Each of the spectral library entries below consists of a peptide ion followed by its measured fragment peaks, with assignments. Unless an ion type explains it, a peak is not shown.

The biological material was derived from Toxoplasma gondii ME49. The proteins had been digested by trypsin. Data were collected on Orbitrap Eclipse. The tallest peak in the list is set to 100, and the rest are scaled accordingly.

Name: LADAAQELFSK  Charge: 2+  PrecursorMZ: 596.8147
[
86.096; 40 "imm. L/I",
101.071; 3 "imm. Q",
120.081; 5 "imm. F",
129.102; 7 "y1-H2O",
147.113; 8 "y1",
157.134; 49 "a2",
159.076; 5 "AD-CO internal",
185.129; 36 "b2",
187.072; 9 "AD internal",
200.103; 3 "AQ internal",
234.145; 14 "y2",
258.109; 16 "QE internal",
300.156; 30 "b3",
329.147; 6 "AQE internal",
343.198; 3 "a4",
371.194; 11 "b4",
381.215; 20 "y3",
386.170; 3 "DAAQ internal",
414.237; 4 "a5",
442.231; 5 "b5",
494.298; 17 "y4",
623.342; 19 "y5",
699.333; 5 "b7",
733.392; 5 "y6-H2O",
734.376; 13 "y6-NH3",
751.401; 26 "y6",
822.437; 41 "y7",
893.475; 32 "y8",
990.491; 6 "y9-H2O",
991.481; 4 "y9-NH3",
1008.501; 100 "y9",
1061.525; 3 "y10-H2O",
1079.539; 47 "y10"
]
P(correct): 99%

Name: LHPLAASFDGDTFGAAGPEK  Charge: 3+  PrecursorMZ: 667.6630
[
110.071; 13 "imm. H",
120.081; 64 "imm. F",
129.102; 14 "y1-H2O",
147.113; 18 "y1",
187.108; 17 "y3²⁺",
211.143; 11 "PL internal",
251.150; 34 "b2",
263.104; 11 "FD internal",
282.181; 12 "PLA internal",
373.208; 19 "y3",
430.230; 39 "y4",
496.254; 10 "b10-H2O²⁺",
501.267; 24 "y5",
532.327; 15 "b5",
572.300; 18 "y6",
603.363; 20 "b6",
629.327; 100 "y7",
672.387; 22 "b7-H2O",
690.396; 18 "b7",
776.396; 47 "y8",
877.443; 23 "y9",
952.490; 13 "b9",
1049.501; 14 "y11",
1164.523; 18 "y12",
1207.573; 11 "b12-H2O"
]
P(correct): 99%

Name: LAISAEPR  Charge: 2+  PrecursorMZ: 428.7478
[
84.044; 7 "imm. E-H2O",
86.096; 100 "imm. L/I",
157.133; 19 "a2",
175.119; 12 "y1",
185.128; 15 "b2",
255.145; 8 "y2-NH3",
272.172; 25 "y2",
472.251; 11 "y4",
559.284; 45 "y5",
672.369; 28 "y6",
743.408; 22 "y7"
]
P(correct): 99%

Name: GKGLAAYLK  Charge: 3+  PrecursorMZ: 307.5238
[
84.080; 85 "imm. K-NH3",
86.096; 53 "imm. L/I",
129.102; 84 "y1-H2O",
130.086; 37 "y1-NH3",
136.075; 100 "imm. Y",
143.118; 9 "GL-CO internal",
147.113; 51 "y1",
168.113; 4 "b2-H2O",
169.097; 4 "b2-NH3",
171.113; 5 "GL internal",
185.128; 3 "LA internal",
186.124; 13 "b2",
207.113; 20 "AY-CO internal",
225.134; 9 "b3-H2O",
235.108; 12 "AY internal",
242.150; 5 "GLA internal",
242.186; 5 "y2-H2O",
243.146; 6 "b3",
260.197; 32 "y2",
299.208; 4 "KGL internal",
328.234; 15 "a4",
356.230; 5 "b4",
370.244; 4 "KGLA internal",
399.271; 7 "a5",
423.261; 10 "y3",
427.267; 6 "b5",
494.298; 8 "y4"
]
P(correct): 99%

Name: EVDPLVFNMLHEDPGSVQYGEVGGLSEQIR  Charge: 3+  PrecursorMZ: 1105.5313
[
136.075; 8 "imm. Y",
175.119; 24 "y1",
183.149; 16 "PL-CO internal",
187.072; 6 "GE internal",
201.123; 17 "a2",
211.109; 11 "b2-H2O",
211.144; 20 "PL internal",
310.213; 6 "PLV internal",
326.133; 10 "b3-H2O",
326.172; 12 "DPL internal",
344.144; 6 "b3",
382.136; 11 "HED internal",
416.262; 12 "y3",
423.189; 19 "b4-H2O",
425.240; 6 "VDPL internal",
536.276; 13 "b5-H2O",
545.307; 8 "y4",
554.290; 15 "b5",
632.337; 22 "y5",
653.355; 13 "b6",
745.433; 8 "y6",
802.446; 19 "y7",
859.466; 100 "y8",
914.460; 6 "b8",
958.533; 49 "y9",
1087.579; 19 "y10",
1144.598; 94 "y11",
1258.109; 8 "y23²⁺",
1307.666; 65 "y12",
1331.630; 11 "y24²⁺",
1418.699; 13 "y13-NH3",
1435.716; 19 "y13",
1437.731; 7 "y26²⁺",
1534.776; 8 "y14",
1539.729; 12 "b13",
1775.881; 24 "y17"
]
P(correct): 90%

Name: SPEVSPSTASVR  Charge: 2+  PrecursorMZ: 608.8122
[
102.055; 6 "imm. E",
157.097; 15 "a2",
175.120; 11 "y1",
185.092; 22 "b2",
227.103; 9 "PE internal",
296.126; 8 "b3-H2O",
314.136; 46 "b3",
326.175; 6 "PEV internal",
385.212; 10 "a4",
395.192; 6 "b4-H2O",
413.204; 10 "b4",
565.298; 7 "y11²⁺",
717.392; 63 "y7",
804.424; 100 "y8",
903.490; 35 "y9",
1032.533; 33 "y10"
]
P(correct): 99%